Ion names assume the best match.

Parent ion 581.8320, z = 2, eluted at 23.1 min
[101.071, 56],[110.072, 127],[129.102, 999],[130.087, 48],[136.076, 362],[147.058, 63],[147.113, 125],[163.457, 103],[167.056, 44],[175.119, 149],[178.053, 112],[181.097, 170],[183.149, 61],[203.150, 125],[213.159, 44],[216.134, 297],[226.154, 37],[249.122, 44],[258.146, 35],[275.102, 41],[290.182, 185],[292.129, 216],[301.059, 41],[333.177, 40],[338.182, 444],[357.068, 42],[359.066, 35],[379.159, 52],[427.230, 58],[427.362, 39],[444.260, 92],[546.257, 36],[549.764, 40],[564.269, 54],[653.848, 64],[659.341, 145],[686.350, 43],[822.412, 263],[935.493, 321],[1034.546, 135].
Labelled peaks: Imm-Y at 136.08, y8 at 935.49, y7 at 822.41, y1 at 175.12, y6 at 659.34, y9 at 1034.55, y4 at 444.26, y4-NH3 at 427.23, Imm-Q at 101.07, YSQ internal at 379.16
Hits:
1) KVIYSQPTAR (almost certain, 99%)
Modified residues: none; Elemental formula: C52H87N15O15; Error: -1.0 ppm; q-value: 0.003; Neutral mass: 1161.649 Da

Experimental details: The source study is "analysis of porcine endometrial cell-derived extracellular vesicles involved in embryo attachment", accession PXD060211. Species of origin: Sus scrofa domesticus. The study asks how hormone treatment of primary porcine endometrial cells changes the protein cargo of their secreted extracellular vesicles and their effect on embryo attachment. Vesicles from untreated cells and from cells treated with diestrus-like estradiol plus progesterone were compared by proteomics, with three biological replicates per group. Conditions of this sample: strain: primary endometrial cells; material: extracellular vesicles from cell culture medium; medium: DMEM without fetal bovine serum. Protease: trypsin. Spectrometer: Q Exactive.